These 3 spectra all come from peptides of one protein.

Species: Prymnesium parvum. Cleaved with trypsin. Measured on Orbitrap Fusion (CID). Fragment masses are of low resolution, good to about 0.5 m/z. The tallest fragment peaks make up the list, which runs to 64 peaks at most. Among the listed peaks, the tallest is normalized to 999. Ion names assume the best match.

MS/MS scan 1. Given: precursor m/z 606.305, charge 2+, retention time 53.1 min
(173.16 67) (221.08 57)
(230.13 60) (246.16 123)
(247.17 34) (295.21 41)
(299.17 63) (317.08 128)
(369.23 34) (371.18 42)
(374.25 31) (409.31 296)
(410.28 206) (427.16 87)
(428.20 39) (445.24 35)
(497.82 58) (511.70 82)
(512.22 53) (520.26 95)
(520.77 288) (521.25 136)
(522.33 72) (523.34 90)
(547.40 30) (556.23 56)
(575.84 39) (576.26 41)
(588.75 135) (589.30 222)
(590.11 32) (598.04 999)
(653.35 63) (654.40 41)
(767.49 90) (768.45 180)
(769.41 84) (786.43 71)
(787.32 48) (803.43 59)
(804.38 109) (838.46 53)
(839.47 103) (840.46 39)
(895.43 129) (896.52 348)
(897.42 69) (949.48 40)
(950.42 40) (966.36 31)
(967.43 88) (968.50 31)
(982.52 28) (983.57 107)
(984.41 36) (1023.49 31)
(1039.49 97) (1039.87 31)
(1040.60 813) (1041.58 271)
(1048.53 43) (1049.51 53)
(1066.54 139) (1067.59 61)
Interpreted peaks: 246.16 y2 +VK; 409.31 y3 +Y; 522.33 y4 +L; 653.35 y5 +M; 767.49 y6 +N; 838.46 y7 +A; 895.43 y8 +G; 982.52 y9 +S; 1039.49 y10 +G; 520.26 y10++; 173.16 b2 +TA; 230.13 b3 +G; 317.08 b4 +S; 374.25 b5 +G; 445.24 b6 +A; 803.43 b9 +NML; 966.36 b10 +Y; 299.17 b4-H2O; 427.16 b6-H2O; 949.48 b10-NH3; 1048.53 b11-NH3
Proposed peptide: TAGSGANMLYVK (high, 99%)

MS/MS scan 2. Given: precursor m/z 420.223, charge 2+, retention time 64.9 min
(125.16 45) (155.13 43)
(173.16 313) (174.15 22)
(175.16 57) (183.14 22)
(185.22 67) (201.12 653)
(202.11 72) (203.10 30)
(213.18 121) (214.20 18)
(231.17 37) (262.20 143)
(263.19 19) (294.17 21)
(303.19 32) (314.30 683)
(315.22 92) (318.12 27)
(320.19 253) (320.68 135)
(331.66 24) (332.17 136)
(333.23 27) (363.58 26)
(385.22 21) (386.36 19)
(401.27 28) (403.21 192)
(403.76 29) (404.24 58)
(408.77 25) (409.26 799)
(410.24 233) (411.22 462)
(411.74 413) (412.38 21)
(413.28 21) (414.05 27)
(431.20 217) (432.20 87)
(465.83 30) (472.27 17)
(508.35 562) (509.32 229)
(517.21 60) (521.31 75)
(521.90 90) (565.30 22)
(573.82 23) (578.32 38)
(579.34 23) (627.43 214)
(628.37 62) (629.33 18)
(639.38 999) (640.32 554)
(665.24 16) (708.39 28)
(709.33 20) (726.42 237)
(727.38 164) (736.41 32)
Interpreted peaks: 175.16 y1 +R; 262.20 y2 +S; 409.26 y3 +F; 508.35 y4 +V; 639.38 y5 +M; 320.19 y5++; 726.42 y6 +S; 201.12 b2 +LS; 332.17 b3 +M; 431.20 b4 +V; 578.32 b5 +F; 708.39 y6-H2O; 183.14 b2-H2O; 413.28 b4-H2O; 173.16 a2; 411.22 prec-H2O++; 410.24 y3 iso1; 432.20 b4 iso1; 509.32 y4 iso1; 640.32 y5 iso1
Proposed peptide: LSMVFSR (high, 99%)

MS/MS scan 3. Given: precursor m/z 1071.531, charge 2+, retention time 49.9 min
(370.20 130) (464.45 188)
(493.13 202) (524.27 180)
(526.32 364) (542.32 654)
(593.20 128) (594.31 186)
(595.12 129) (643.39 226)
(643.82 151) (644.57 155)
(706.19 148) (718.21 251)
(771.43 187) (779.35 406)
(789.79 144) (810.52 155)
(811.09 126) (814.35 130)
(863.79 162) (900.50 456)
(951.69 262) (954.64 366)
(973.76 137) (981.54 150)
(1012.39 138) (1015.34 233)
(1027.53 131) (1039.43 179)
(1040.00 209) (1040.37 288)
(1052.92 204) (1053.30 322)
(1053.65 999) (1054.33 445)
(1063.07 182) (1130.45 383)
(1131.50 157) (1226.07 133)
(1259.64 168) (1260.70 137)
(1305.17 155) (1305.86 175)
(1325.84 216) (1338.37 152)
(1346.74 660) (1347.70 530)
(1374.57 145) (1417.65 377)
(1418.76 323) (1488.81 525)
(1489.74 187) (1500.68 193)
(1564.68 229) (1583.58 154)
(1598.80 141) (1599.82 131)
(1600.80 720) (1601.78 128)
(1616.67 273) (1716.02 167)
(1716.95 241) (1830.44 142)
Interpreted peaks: 542.32 y5; 643.39 y6 +T; 771.43 y7 +K; 900.50 y8 +E; 1130.45 y10 +DD; 1259.64 y11 +E; 1346.74 y12 +S; 1417.65 y13 +A; 1488.81 y14 +A; 1616.67 y15 +Q; 1716.02 y16 +V; 526.32 b5; 1012.39 b10; 1600.80 b15; 524.27 y5-H2O; 1598.80 y15-H2O; 779.35 b8-NH3; 1583.58 b15-NH3; 1015.34 y9 or y19++; 1131.50 y10 iso1; 1260.70 y11 iso1; 1347.70 y12 iso1; 1418.76 y13 iso1; 1489.74 y14 iso1; 1599.82 y15-H2O iso1; 1601.78 b15 iso1
Proposed peptide: IQANVQAASEDDEKTPLGQK (high, 99%)

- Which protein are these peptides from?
  P-type Ca(2+) transporter (AB1Y20_021595, A0AB34JMQ3).

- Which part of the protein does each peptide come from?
  IQANVQAASEDDEKTPLGQK (279-298), TAGSGANMLYVK (546-557), LSMVFSR (725-731).

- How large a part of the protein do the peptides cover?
  39 of its 1084 residues (4%).